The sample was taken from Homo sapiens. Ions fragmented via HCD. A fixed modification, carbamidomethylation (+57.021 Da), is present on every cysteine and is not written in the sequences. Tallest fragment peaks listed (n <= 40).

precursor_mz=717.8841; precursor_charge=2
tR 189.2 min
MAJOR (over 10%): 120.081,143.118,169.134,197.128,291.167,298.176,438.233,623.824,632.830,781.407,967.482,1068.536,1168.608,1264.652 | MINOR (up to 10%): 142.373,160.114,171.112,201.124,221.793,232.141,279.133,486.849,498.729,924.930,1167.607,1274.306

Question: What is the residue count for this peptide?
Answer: Residue count: 13.

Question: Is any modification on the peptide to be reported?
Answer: Nope.

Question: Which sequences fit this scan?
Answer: AVPVTWTEIFSGK
Estimated probability: 99%

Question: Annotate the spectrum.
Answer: 120.081 immonium F; 143.118 a2; 169.134 internal VP-CO; 171.112 b2; 197.128 internal VP; 201.124 internal VT; 291.167 y3; 298.176 internal PVT; 438.233 y4; 623.824 y11-H2O^2; 632.830 y11^2; 781.407 y7; 967.482 y8; 1068.536 y9; 1167.607 y10; 1264.652 y11

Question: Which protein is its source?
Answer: Tyrosine-protein phosphatase non-receptor type 23 (PTPN23, Q9H3S7), residues 91 to 103.

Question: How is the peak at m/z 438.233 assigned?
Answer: The m/z 438.233 peak is y4, meaning the last 4 residues (FSGK), charge 1+.

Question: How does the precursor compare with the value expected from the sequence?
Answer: With a calculated m/z of 717.8850, the error comes to -1.3 ppm.